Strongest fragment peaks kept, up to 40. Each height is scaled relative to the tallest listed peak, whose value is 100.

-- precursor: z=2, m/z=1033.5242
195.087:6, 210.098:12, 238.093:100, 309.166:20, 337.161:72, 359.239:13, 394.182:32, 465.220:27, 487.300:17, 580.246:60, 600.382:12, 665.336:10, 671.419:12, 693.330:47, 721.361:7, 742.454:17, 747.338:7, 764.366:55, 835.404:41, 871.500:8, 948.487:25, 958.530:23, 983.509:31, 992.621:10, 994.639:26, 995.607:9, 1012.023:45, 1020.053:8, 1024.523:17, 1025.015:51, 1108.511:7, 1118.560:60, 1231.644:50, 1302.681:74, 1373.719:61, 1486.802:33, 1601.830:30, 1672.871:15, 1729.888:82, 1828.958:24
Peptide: [Carbamyl]-GHVGADLAALC[Carbamidomethyl]SEAALQAIR, probability 0.99
Mods: carbamylation on the N-terminus and carbamidomethylation on C11
Elemental formula: C86H144N28O29S
Precursor error: -1.8 ppm
Explained intensity: 91%
Neutral mass: 2065.034 Da
Marked peaks:
  210.098 a2
  238.093 b2
  309.166 a3
  337.161 b3
  359.239 y3
  394.182 b4
  465.220 b5
  487.300 y4
  580.246 b6
  600.382 y5
  665.336 a7
  671.419 y6
  693.330 b7
  742.454 y7
  764.366 b8
  835.404 b9
  871.500 y8
  948.487 b10
  958.530 y9
  983.509 y19++
  1024.523 precursor-H2O++
  1025.015 precursor-NH3++
  1108.511 b11
  1118.560 y10
  1231.644 y11
  1302.681 y12
  1373.719 y13
  1486.802 y14
  1601.830 y15
  1672.871 y16
  1729.888 y17
  1828.958 y18

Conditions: The sample was taken from Homo sapiens. Recorded for this sample: strain: BT-474; material: cultured breast cancer cells; extract: full proteome, hydrophilic strong anion exchange fractionation; fraction: 8. MS/MS fragmentation: HCD.